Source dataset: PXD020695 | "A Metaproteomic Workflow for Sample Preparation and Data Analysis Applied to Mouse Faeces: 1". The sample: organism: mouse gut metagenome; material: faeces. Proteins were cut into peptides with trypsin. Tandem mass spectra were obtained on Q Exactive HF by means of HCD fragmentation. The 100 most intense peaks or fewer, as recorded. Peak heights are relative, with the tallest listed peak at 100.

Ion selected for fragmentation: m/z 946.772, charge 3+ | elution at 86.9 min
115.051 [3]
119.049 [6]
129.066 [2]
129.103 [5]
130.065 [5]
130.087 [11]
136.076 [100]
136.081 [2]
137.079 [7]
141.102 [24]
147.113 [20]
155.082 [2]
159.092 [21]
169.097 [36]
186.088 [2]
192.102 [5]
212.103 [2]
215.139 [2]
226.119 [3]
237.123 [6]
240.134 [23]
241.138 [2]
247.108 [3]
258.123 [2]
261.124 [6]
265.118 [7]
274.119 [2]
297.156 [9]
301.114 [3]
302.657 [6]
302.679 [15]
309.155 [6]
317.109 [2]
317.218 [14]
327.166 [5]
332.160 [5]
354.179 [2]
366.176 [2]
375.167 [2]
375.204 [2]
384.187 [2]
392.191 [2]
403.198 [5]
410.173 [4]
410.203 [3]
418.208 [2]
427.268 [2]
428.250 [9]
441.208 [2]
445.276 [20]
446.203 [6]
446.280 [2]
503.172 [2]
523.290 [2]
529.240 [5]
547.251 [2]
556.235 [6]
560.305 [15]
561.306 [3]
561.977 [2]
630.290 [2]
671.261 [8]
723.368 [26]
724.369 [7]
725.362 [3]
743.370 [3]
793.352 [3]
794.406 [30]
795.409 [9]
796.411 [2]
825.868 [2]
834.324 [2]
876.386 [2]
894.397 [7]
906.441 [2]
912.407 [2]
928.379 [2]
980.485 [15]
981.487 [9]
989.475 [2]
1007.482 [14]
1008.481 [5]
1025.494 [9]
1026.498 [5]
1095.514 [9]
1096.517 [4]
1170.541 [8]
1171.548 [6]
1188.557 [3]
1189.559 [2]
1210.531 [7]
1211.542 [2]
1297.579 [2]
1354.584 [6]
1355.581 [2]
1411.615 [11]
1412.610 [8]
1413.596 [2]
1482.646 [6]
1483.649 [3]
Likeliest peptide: YTYGPGATTIYPAAGGSDDWAYDQGIK
How sure: 99%
PTMs: none
Elemental formula: C129H180N30O43
Theoretical neutral mass: 2837.2821 Da
Ion assignments:
mz,ion
136.076,Imm-Y
169.097,PA internal
794.406,y7
723.368,y6
141.102,PA-CO internal
240.134,PAA internal
159.092,Imm-W
445.276,y4
147.113,y1
560.305,y5
980.485,y8
1007.482,b10-H2O
317.218,y3
130.087,y1-NH3
1411.615,y13
1095.514,y9
795.409,y7 M+1
428.250,y4-NH3
981.487,y8 M+1
1025.494,b10
297.156,PAAG internal
1412.610,y13 M+1
1170.541,b11-H2O
1210.531,y10
137.079,Imm-Y M+1
894.397,b9-H2O
724.369,y6 M+1
265.118,b2
1354.584,y12
237.123,a2
261.124,YP internal
1482.646,y14
1171.548,b11-H2O M+1
1026.498,b10 M+1
403.198,YPAA internal
327.166,PGAT internal
1008.481,b10-H2O M+1
129.103,y1-H2O
332.160,YPA internal
1096.517,y9 M+1
410.173,b3-H2O
561.306,y5 M+1
247.108,b2-H2O
1188.557,b11
226.119,PGA internal
115.051,GG internal
1483.649,y14 M+1
793.352,b8-H2O
301.114,DQG internal
241.138,PAA internal M+1
912.407,b9
1297.579,y11
186.088,QG internal
1355.581,y12 M+1
441.208,PAAGGS internal
825.868,y16(2+)
155.082,GP internal
427.268,y4-H2O
375.167,YGPG internal
1189.559,b11 M+1
212.103,GPG internal
1211.542,y10 M+1
129.066,GA internal
446.280,y4 M+1
354.179,PAAGG internal
796.411,y7 M+2
317.109,GGSD internal
258.123,WA internal
215.139,TI internal